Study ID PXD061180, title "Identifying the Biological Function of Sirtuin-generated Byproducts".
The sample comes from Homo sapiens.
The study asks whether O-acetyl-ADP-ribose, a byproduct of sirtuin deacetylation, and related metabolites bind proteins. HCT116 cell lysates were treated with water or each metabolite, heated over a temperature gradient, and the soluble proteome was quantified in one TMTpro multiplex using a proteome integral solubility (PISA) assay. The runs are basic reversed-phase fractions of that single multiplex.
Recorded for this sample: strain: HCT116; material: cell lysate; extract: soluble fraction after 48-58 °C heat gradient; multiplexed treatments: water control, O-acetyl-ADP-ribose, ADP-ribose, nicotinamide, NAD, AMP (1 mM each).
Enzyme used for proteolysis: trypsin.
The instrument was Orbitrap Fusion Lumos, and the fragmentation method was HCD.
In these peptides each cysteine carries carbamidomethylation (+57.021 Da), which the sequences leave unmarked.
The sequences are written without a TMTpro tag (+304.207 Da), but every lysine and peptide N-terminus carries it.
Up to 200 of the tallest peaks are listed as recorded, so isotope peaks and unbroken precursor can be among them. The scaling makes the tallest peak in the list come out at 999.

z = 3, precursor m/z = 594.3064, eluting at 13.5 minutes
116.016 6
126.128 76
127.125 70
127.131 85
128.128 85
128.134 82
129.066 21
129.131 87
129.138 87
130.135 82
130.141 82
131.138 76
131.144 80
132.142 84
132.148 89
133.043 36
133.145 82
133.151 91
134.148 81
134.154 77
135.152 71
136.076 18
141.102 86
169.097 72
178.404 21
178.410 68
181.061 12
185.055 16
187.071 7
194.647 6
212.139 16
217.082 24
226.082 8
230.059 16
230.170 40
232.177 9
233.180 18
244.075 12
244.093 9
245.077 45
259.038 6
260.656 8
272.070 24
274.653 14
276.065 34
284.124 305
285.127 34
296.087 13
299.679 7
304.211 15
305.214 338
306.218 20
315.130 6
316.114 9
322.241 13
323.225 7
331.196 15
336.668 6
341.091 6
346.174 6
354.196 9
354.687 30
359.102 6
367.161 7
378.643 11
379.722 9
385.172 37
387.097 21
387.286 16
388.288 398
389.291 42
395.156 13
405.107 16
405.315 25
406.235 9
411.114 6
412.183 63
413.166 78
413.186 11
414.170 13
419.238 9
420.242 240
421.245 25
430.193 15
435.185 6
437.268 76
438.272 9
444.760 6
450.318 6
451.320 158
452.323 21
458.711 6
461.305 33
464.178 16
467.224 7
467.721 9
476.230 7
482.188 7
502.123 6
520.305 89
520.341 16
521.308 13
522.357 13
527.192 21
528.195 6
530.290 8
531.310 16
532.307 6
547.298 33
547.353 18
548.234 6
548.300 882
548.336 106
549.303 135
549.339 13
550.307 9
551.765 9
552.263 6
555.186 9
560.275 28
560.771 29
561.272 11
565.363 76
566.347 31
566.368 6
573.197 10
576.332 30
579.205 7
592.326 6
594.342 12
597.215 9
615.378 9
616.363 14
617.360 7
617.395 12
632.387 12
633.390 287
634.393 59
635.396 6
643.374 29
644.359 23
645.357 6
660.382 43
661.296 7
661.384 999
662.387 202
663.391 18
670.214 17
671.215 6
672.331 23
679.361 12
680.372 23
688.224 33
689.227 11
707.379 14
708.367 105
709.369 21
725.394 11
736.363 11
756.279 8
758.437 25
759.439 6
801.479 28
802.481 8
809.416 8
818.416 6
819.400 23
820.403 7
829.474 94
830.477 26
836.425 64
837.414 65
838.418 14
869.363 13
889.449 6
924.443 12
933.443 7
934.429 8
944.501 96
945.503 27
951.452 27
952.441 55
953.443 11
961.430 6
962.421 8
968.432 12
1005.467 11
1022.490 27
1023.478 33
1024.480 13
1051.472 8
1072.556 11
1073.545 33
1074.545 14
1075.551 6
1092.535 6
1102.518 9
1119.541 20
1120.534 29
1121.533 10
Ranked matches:
- DQLPADECN(-17.03)K 70%
Measured neutral mass: 1779.897 Da
Marked peaks: 126.13 reporter, 127.13 reporter, 127.13 reporter, 128.13 reporter, 128.13 reporter, 129.13 reporter, 129.14 reporter, 130.14 reporter, 130.14 reporter, 131.14 reporter, 131.14 reporter, 132.14 reporter, 132.15 reporter, 133.04 imm C(cam), 133.15 reporter, 133.15 reporter, 134.15 reporter, 134.15 reporter, 135.15 reporter, 141.10 int(PA-CO), 169.10 int(PA), 187.07 int(AD), 217.08 int(DE-CO), 245.08 int(DE), 284.12 int(PAD), 285.13 int(PAD) isotope, 305.21 cleaved tag, 306.22 cleaved tag isotope, 316.11 int(ADE), 346.17 y3-NH3^2+, 354.69 y3^2+, 387.10 int(ECN(-17.03)), 405.11 int(DEC), 413.17 int(PADE), 414.17 int(PADE) isotope, 420.24 b1, 421.25 b1 isotope, 451.32 y1, 452.32 y1 isotope, 467.72 y5-H2O^2+, 502.12 int(DECN(-17.03)), 520.31 a2, 521.31 a2 isotope, 530.29 b2-H2O, 531.31 y2-NH3, 548.30 b2, 548.34 y2, 549.30 b2 isotope, 549.34 y2 isotope, 550.31 b2 2nd isotope, 551.77 y7-H2O^2+, 552.26 y7-H2O^2+ isotope, 560.77 y7^2+, 561.27 y7^2+ isotope, 573.20 int(PADEC), 633.39 a3, 634.39 a3 isotope, 635.40 a3 2nd isotope, 643.37 b3-H2O, 644.36 b3-NH3, 645.36 b3-NH3 isotope, 661.38 b3, 662.39 b3 isotope, 663.39 b3 2nd isotope, 670.21 int(PADECN(-17.03)), 671.22 int(PADECN(-17.03)) isotope, 672.33 y9-H2O^2+, 708.37 y3, 709.37 y3 isotope, 758.44 b4, 759.44 b4 isotope, 801.48 a5, 802.48 a5 isotope, 819.40 y4-H2O, 820.40 y4-H2O isotope, 829.47 b5, 830.48 b5 isotope, 837.41 y4, 838.42 y4 isotope, 934.43 y5-H2O, 944.50 b6, 945.50 b6 isotope, 952.44 y5, 953.44 y5 isotope, 1005.47 y6-H2O, 1023.48 y6, 1024.48 y6 isotope, 1073.55 b7, 1074.55 b7 isotope, 1075.55 b7 2nd isotope, 1102.52 y7-H2O, 1120.53 y7, 1121.53 y7 isotope